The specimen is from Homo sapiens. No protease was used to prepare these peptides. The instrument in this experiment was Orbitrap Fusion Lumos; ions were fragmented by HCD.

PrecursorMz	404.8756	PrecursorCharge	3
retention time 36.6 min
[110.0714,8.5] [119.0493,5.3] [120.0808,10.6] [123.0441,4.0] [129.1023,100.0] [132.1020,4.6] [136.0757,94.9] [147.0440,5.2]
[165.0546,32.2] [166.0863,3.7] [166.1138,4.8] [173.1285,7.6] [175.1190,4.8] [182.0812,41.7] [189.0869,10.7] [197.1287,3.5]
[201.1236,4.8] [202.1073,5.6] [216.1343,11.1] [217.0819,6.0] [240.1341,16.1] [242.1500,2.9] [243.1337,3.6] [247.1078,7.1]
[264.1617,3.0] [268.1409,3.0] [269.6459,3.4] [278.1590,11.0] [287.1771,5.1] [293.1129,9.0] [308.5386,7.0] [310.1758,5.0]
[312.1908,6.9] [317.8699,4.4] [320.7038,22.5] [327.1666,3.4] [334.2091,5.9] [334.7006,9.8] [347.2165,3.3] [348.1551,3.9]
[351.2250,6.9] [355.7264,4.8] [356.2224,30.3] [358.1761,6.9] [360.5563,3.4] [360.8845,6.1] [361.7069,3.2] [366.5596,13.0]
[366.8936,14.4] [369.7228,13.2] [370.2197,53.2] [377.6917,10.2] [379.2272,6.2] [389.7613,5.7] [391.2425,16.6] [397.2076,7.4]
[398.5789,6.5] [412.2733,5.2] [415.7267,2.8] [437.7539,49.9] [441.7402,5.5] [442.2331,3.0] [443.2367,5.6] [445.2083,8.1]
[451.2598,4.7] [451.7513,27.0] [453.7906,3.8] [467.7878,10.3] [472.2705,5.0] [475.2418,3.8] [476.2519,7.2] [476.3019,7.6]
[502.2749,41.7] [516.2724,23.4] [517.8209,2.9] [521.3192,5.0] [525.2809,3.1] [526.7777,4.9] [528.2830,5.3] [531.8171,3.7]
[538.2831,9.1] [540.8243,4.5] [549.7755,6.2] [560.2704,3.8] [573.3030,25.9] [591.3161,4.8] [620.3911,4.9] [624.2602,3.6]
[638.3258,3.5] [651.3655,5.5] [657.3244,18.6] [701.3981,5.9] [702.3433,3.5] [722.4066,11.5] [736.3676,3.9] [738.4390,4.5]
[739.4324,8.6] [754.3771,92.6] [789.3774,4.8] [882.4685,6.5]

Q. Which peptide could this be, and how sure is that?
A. RRQNIAYEY
Match confidence: 0.99

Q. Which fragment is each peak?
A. [(182.0812, "y1"), (278.1590, "b4(2+)"), (334.7006, "b5(2+)"), (739.4324, "b6"), (370.2197, "b6(2+)"), (451.7513, "b7(2+)"), (516.2724, "b8(2+)"), (293.1129, "y2-18"), (538.2831, "b4-17"), (269.6459, "b4-17(2+)"), (651.3655, "b5-17"), (722.4066, "b6-17"), (361.7069, "b6-17(2+)"), (443.2367, "b7-17(2+)"), (136.0757, "imm Y")]
Probably co-isolated: LSEKPPYSKY/3 at m/z 404.55, with b2 201.1236, y2 310.1758, y3 397.2076, y4 560.2704, y5 657.3244, y6 754.3771, y7 882.4685